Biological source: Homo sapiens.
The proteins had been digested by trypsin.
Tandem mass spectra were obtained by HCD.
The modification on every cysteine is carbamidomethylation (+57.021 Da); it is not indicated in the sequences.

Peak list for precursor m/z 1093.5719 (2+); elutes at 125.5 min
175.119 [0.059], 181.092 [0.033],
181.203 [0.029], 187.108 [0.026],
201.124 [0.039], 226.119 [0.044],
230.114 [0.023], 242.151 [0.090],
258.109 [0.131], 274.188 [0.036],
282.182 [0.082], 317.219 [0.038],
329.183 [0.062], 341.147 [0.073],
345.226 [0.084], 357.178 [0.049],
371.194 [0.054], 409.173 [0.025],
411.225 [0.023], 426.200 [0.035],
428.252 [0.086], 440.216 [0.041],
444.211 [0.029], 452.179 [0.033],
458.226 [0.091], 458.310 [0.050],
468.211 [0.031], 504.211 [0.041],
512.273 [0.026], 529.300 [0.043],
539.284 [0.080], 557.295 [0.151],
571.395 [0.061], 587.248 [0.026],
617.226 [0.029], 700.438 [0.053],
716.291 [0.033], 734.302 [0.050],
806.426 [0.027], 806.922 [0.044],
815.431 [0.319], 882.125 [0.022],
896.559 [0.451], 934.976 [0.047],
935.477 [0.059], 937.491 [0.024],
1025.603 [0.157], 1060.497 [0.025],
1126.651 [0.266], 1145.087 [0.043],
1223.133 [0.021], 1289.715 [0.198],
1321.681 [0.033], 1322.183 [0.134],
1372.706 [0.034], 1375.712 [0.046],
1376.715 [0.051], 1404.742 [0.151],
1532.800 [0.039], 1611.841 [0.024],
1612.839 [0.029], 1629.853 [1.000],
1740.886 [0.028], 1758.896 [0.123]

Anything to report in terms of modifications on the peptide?
No modifications to list.

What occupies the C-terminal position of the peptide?
Residue: arginine (R).

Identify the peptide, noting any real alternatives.
VSIQEPQDYTEPVELLAVR
Confidence in the match: 99%
Runners-up: none

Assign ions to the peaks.
- y1, 175.119
- y2, 274.188
- y3, 345.226
- y4, 458.310
- y5, 571.395
- y6, 700.438
- y8, 896.559
- y9, 1025.603
- y10, 1126.651
- y11, 1289.715
- y12, 1404.742
- y13, 1532.800
- y14, 1629.853
- y14^2, 815.431
- y15, 1758.896
- b2, 187.108
- b4, 428.252
- b5, 557.295
- b9, 1060.497
- y14-18, 1611.841
- y14-17, 1612.839
- y14-18^2, 806.426
- y14-17^2, 806.922
- y15-18, 1740.886
- y16-18^2, 934.976
- b3-18, 282.182
- b4-17, 411.225
- b5-18, 539.284
- a5, 529.300
- int SI, 201.124
- int PQ, 226.119
- int QE-28, 230.114
- int IQ, 242.151
- int QE, 258.109
- int SIQ, 329.183
- int PQD, 341.147
- int IQE, 371.194
- int SIQE, 458.226
- int PQDY, 504.211
- int PQDYTE, 734.302
- y16-18^2 iso1, 935.477

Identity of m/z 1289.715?
The m/z 1289.715 peak is y11, meaning the last 11 residues (YTEPVELLAVR), charge 1+.

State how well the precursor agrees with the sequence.
The calculated m/z is 1093.5706, so the error is +1.2 ppm.

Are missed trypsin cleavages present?
It has none.

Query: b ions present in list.
b2, b4, b5 and b9.